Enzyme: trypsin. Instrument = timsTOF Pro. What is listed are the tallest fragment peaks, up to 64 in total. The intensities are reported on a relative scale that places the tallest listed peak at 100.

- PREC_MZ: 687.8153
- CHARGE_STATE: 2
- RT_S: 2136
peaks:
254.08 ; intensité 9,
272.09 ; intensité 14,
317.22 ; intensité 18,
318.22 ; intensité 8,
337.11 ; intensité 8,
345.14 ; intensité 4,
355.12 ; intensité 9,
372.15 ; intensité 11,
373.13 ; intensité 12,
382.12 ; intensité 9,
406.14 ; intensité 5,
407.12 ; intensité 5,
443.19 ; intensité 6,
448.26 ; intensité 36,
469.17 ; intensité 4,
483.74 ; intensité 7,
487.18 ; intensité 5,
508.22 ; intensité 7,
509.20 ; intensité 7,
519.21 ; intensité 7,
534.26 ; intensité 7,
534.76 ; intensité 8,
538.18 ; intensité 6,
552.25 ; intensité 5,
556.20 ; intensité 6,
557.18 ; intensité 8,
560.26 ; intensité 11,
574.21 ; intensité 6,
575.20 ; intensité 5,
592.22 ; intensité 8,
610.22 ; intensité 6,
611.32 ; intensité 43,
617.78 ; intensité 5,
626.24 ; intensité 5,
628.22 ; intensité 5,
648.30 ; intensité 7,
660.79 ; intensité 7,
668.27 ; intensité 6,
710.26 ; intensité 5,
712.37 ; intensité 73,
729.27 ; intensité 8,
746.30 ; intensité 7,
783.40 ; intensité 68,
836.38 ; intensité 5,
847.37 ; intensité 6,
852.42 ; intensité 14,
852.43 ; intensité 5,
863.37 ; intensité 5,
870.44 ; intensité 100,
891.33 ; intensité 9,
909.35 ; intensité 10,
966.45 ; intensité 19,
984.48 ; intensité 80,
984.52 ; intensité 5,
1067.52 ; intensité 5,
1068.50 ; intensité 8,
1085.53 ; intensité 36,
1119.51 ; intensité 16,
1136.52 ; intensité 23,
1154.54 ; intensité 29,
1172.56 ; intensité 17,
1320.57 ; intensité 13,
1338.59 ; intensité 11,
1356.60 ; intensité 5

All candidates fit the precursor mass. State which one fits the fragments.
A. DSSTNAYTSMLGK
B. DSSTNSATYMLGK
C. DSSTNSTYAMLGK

Answer: B

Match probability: 0.99
Peak identities: y3+ = 317.22 | y4+ = 448.26 | y5+ = 611.32 | y6+ = 712.37 | y7+ = 783.40 | y8+ = 870.44 | y9+ = 984.48 | y10+ = 1085.53 | y11+ = 1172.56 | b6+ = 592.22 | y8-H2O+ = 852.42 | y9-H2O++ = 483.74 | y10-H2O+ = 1067.52 | y10-NH3+ = 1068.50 | y10-H2O++ = 534.26 | y10-NH3++ = 534.76 | y11-H2O+ = 1154.54 | b3-H2O+ = 272.09 | b4-H2O+ = 373.13 | b5-H2O+ = 487.18 | b6-H2O+ = 574.21 | b6-NH3+ = 575.20 | b9-H2O+ = 909.35